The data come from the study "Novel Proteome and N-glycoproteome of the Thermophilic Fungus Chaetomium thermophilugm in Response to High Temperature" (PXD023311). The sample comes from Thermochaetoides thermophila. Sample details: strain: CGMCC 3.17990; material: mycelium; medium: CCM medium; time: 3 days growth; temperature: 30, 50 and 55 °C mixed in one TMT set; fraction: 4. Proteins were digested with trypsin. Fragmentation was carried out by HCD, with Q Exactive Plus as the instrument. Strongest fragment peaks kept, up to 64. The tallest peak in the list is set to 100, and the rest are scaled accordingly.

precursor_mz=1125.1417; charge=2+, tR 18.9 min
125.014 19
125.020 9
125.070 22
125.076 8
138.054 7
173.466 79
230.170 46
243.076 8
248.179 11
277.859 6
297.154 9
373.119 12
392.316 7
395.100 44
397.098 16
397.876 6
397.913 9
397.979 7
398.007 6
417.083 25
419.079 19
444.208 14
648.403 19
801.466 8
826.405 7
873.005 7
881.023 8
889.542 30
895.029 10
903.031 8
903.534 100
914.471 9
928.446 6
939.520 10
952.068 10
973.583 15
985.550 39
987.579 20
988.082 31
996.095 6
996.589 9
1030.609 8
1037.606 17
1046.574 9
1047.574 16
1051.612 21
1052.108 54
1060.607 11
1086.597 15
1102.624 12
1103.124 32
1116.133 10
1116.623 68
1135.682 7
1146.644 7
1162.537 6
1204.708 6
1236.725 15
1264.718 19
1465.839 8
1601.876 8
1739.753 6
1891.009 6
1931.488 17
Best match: [+229.1629]-YVRPTFAVTPSK[+229.1629]PAQE, secure
PTMs: a TMT 6/10/11-plex tag on the N-terminus and a TMT 6/10/11-plex tag on K12; Molecular formula: C98[13C]8H167N23[15N]2O28; Monoisotopic mass: 2248.2621 Da; Protein match: NADH dehydrogenase [ubiquinone] 1 alpha subcomplex subunit 13 (CTHT_0049240, G0SB83); Position in protein: 106-121; Protein's organism: Chaetomium thermophilum; Measured neutral mass: 2248.269 Da
Fragment ions:
y4: 444.208
y5: 801.466
y7: 985.550
y8: 1086.597
y13: 1601.876
b3: 648.403
b9: 1264.718
b12++: 903.534
b13++: 952.068
b14++: 987.579
b15++: 1051.612
b7-NH3: 1047.574
b8-NH3: 1146.644
b12-NH3++: 895.029
a9: 1236.725
parent-H2O++: 1116.133
parent-NH3++: 1116.623
internal PAQ: 297.154
tag ion: 230.170
b14++ iso1: 988.082